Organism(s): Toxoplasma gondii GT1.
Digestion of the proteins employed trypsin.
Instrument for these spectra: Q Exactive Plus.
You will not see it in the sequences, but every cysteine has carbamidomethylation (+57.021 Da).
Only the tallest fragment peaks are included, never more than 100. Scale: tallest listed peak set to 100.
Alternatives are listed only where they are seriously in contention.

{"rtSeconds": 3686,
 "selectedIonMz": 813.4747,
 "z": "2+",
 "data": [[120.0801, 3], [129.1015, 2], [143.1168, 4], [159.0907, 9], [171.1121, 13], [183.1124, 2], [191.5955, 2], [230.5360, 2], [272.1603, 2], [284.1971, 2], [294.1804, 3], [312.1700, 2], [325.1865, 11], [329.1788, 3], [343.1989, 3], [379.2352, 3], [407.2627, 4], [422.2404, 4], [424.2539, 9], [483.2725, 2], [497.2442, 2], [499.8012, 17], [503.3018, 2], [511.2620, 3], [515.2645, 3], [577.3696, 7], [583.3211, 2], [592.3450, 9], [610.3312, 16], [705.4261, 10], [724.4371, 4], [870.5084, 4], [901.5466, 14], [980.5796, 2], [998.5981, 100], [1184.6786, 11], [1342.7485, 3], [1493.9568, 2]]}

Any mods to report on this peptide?
None to report.

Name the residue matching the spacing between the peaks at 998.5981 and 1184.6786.
A difference of 186.0805 is observed; it matches tryptophan (W), residue mass 186.0793.

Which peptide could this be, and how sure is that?
VALGTWPPVLGLFQK, 0.99

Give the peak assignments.
422.2404: y3; 592.3450: y5; 705.4261: y6; 901.5466: y8; 998.5981: y9; 499.8012: y9++; 1184.6786: y10; 1342.7485: y12; 171.1121: b2; 284.1971: b3; 129.1015: y1-H2O; 424.2539: b5-H2O; 610.3312: b6-H2O; 143.1168: a2; 272.1603: int(LGT); 294.1804: int(PPV); 343.1989: int(ALGT); 407.2627: int(PPVL); 577.3696: int(PPVLGL); 120.0801: immonium F; 159.0907: immonium W

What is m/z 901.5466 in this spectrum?
m/z 901.5466: y8, the last 8 residues (PVLGLFQK), charge 1+.

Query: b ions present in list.
b2 and b3.